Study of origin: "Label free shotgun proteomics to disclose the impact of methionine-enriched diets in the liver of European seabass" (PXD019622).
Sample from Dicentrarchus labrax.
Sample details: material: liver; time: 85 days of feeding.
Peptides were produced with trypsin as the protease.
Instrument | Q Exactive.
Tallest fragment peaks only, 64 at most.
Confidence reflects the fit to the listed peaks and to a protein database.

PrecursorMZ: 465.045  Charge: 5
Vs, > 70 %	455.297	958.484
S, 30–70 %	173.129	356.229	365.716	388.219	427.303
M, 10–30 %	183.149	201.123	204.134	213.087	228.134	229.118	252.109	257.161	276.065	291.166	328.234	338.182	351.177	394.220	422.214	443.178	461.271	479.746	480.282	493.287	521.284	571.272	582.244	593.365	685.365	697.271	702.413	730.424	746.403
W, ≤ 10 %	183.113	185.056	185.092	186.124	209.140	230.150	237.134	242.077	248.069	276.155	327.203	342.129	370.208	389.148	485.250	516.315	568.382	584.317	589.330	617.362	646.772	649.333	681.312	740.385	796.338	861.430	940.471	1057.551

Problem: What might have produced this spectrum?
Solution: KGAVVIDC[Carbamidomethyl]GINHVPDETKPSGK
Confidence: firm, 99%
Alternatives: n/a

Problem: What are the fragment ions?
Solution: int PS = 185.092; b2 = 186.124; int ID-CO = 201.123; y2 = 204.134; int HV-CO = 209.140; int PD = 213.087; int IN = 228.134; int ID = 229.118; int TK = 230.150; int HV = 237.134; int DC[Carbamidomethyl]-CO = 248.069; int NH = 252.109; b3 = 257.161; int DC[Carbamidomethyl] = 276.065; y3 = 291.166; int TKP = 327.203; a4 = 328.234; int PDE = 342.129; int NHV = 351.177; b4 = 356.229; y4-H2O = 370.208; y4 = 388.219; int IDC[Carbamidomethyl] = 389.148; int GINH = 422.214; a5 = 427.303; int PDET = 443.178; b5 = 455.297; y9(2+) = 479.746; y5 = 516.315; b6 = 568.382; int PDETK = 571.272; y6 = 617.362; y7 = 746.403; y8 = 861.430; y9-H2O = 940.471; y9 = 958.484; y10 = 1057.551

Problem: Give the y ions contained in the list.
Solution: y2, y3, y4, y5, y6, y7, y8, y9 and y10.

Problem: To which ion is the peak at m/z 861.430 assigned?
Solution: At m/z 861.430: y8, corresponding to the last 8 residues (DETKPSGK), charge 1+.

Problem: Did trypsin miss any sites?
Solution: Uncut after K1; total 1.